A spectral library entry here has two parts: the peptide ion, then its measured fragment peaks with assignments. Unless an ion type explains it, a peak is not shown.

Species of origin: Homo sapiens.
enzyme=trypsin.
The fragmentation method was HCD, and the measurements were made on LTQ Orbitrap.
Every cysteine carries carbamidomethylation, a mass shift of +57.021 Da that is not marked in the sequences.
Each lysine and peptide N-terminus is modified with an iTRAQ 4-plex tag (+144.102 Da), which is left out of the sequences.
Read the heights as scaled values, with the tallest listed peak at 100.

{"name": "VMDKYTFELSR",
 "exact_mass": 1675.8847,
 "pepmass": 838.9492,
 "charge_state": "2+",
 "peak_mz": [490.244,594.331,175.119,145.109,375.236,120.081,136.076,651.840,158.092,752.395,112.086,717.359,651.346,504.277,245.125,762.442,915.458,244.178],
 "y": [100.0,88.7,74.1,73.8,47.3,39.9,38.2,29.7,26.1,21.9,21.6,15.3,13.6,11.5,10.2,9.4,9.0,8.5],
 "annotation": ["b3","y8(2+)","y1","intact tag","y3","F immonium","Y immonium","b8(2+)","y1-NH3","y6","R-NH3 immonium","y10(2+)","y5","y4","y2-NH3","b4","y7","b1"]}
ID confidence: almost certain

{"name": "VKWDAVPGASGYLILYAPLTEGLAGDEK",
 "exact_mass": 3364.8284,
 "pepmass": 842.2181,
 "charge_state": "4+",
 "peak_mz": [420.258,402.248,291.215,592.307,663.344,409.245,987.589,760.411,136.076,816.954,444.763,678.879,669.875,155.081,183.149,833.450,494.298,646.320,145.108,294.181,533.235,759.408,888.521,215.139,637.841,535.283,758.416,226.119,606.853,211.144,637.342,312.191],
 "y": [100.0,78.5,75.8,64.3,61.6,50.5,49.0,46.9,46.5,29.7,27.8,24.6,22.8,21.7,20.9,20.0,19.3,18.4,18.4,14.6,14.1,13.0,12.5,11.4,11.2,10.7,10.4,9.5,8.8,8.6,8.3,8.0],
 "annotation": ["y2","y2-H2O","y1","y4","y5","b4(2+)","b6","b12(2+)","Y immonium","b13(2+)","b5(2+)","b11(2+)","b11-H2O(2+)","internal-PG","internal-PL-CO","y7","b6(2+)","y5-NH3","intact tag","internal-PLT-H2O","internal-PGASGY","y6-NH3","b5","internal-LT","y11(2+) M+1","y3","y6-H2O","internal-PGA","b9(2+)","internal-PL","y11(2+)","internal-PLT"]}
ID confidence: almost certain

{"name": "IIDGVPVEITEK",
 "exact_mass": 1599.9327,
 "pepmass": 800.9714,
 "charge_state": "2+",
 "peak_mz": [291.214,486.304,145.109,521.304,642.392,543.327,614.399,402.247,420.258,959.550,634.392,258.193,230.197],
 "y": [100.0,78.2,64.2,52.4,45.6,44.6,37.6,27.4,26.6,26.6,24.6,17.7,9.5],
 "annotation": ["y1","b3","intact tag","y3","b5","b4","a5","y2-H2O","y2","y7","y4","b1","a1"]}
ID confidence: almost certain

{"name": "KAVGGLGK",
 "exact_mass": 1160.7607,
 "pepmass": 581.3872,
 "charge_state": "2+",
 "peak_mz": [575.364,348.237,745.470,291.215,674.432,145.109,587.414,488.344,518.341,572.384,461.321,417.307,644.435,559.419,701.459,814.539,460.348,786.544],
 "y": [100.0,76.9,63.3,57.6,51.9,34.0,33.6,26.4,22.8,20.5,20.0,19.9,16.4,16.0,15.8,12.9,10.7,10.6],
 "annotation": ["y5","y2","y7","y1","y6","intact tag","b3","b2","y4","p-H2O(2+)","y3","b1","b4","a3","b5","b6","a2","a6"]}
ID confidence: almost certain